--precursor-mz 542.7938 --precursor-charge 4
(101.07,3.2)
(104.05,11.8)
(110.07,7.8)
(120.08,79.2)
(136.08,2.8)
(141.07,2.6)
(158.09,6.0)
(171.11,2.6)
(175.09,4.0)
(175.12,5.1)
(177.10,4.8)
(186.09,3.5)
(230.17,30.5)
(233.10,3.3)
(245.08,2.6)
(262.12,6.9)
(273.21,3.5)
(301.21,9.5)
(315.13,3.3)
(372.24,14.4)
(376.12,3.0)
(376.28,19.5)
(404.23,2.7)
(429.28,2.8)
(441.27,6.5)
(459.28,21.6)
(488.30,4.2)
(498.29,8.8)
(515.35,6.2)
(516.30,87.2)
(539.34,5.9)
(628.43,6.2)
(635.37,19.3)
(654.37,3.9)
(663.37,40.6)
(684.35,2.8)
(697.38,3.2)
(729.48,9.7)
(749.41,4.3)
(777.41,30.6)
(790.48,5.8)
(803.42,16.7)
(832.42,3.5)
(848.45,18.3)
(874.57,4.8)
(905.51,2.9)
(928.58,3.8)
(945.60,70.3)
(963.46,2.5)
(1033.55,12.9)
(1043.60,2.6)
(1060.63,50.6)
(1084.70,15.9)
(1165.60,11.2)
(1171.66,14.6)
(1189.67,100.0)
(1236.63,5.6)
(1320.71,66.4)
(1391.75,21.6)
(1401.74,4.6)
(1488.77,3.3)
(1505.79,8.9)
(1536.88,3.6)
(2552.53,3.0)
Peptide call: [TMT6plex]-AASGFNAMEDAQTLRK[TMT6plex] [0.99]
PTMs: a TMT 6/10/11-plex tag on the N-terminus and a TMT 6/10/11-plex tag on K16 | Elemental formula: C87[13C]8H156N24[15N]2O29S | Precursor error: -0.0 ppm | Matched intensity: 85% | Cleavages seen: 12 of 15 | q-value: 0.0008 | Organism: Homo sapiens | Neutral mass: 2167.146 Da | Order not shown by the fragments: Q12-R15
Fragment ions: y_1 376.28 | y_5 874.57 | y_6 945.60 | y_7 1060.63 | y_8 1189.67 | y_9 1320.71 | y_10 1391.75 | y_11 1505.79 | b_1 301.21 | b_2 372.24 | b_3 459.28 | b_4 516.30 | b_5 663.37 | b_6 777.41 | b_7 848.45 | y_2-NH3 515.35 | y_3-NH3 628.43 | y_4-NH3 729.48 | y_5-NH3^2+ 429.28 | y_6-NH3 928.58 | y_7-NH3 1043.60 | y_8-H2O 1171.66 | y_11-NH3 1488.77 | b_3-H2O 441.27 | b_4-H2O 498.29 | a_1 273.21 | a_4 488.30 | a_5 635.37 | a_6 749.41 | internal NA-CO 158.09 | internal NA 186.09 | internal ED 245.08 | internal FN 262.12 | internal DAQ 315.13 | internal MED 376.12 | imm Q 101.07 | imm M 104.05 | imm F 120.08 | whole tag 230.17

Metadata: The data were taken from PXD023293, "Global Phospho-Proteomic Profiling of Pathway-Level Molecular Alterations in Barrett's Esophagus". The sample was prepared from Homo sapiens. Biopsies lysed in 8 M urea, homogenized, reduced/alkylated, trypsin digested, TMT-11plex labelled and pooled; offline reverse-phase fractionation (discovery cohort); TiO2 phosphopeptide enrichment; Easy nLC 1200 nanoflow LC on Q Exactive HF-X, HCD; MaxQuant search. The sample: material: esophageal biopsy; multiplexed: Barrett's esophagus, paired adjacent normal and non-Barrett's control biopsies. Cleaved with trypsin. Spectrometer: Q Exactive HF-X. These are deconvoluted peaks, so an ion of higher charge, the precursor included, can appear at its 1+ m/z.